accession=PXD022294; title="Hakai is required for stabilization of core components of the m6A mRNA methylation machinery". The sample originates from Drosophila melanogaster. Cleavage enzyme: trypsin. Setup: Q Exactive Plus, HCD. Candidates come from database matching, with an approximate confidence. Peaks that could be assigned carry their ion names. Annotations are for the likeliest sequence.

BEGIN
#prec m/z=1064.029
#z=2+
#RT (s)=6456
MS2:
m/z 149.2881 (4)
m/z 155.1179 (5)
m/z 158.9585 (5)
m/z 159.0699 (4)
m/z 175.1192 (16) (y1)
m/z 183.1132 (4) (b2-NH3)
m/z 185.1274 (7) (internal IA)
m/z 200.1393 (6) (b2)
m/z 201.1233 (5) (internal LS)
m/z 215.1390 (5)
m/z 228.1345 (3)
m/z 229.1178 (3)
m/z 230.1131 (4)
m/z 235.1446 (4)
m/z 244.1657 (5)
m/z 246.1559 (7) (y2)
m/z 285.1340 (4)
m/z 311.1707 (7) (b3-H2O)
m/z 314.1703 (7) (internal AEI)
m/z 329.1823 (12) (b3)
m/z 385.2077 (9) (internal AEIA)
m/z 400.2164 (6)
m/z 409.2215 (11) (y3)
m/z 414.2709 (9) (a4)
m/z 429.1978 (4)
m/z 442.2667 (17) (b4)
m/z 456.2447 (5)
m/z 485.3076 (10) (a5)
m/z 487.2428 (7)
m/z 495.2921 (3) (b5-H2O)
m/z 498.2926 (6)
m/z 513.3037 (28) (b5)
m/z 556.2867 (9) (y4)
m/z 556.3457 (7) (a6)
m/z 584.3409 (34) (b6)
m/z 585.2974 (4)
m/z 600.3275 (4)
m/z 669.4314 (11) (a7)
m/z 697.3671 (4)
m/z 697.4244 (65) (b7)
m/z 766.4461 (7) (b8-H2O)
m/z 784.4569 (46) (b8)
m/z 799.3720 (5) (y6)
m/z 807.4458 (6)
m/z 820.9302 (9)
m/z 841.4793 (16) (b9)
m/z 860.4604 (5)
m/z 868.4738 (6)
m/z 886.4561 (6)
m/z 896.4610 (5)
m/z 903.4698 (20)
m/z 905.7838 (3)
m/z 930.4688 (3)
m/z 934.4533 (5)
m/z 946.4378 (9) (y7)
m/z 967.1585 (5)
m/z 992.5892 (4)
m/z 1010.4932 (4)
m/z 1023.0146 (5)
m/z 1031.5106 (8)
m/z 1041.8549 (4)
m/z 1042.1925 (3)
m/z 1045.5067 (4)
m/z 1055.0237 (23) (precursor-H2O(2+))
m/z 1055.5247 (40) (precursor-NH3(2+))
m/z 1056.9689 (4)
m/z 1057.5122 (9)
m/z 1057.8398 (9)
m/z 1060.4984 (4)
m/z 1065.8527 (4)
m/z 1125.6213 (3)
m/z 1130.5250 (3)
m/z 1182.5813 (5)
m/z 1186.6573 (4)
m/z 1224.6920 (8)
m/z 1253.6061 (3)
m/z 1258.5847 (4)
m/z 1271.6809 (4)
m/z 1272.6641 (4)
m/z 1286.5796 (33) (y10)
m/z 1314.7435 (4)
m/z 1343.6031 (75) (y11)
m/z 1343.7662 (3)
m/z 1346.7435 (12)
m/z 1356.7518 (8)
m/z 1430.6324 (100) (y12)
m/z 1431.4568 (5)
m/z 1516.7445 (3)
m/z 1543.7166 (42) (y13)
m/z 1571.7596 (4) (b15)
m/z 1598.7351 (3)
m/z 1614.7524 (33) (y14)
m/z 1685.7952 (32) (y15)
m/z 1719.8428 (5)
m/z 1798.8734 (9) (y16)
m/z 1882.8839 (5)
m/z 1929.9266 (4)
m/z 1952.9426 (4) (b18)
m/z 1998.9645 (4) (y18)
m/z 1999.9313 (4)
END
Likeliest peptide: KAEIAALSGPNEFNEFYAR (99%)
Modified residues: none
Explained intensity: 71%
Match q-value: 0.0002
Source protein: Splicing factor 3A subunit 3 (noi, O46106)
Order not fixed by the main ion series: P10-E12, N14-E15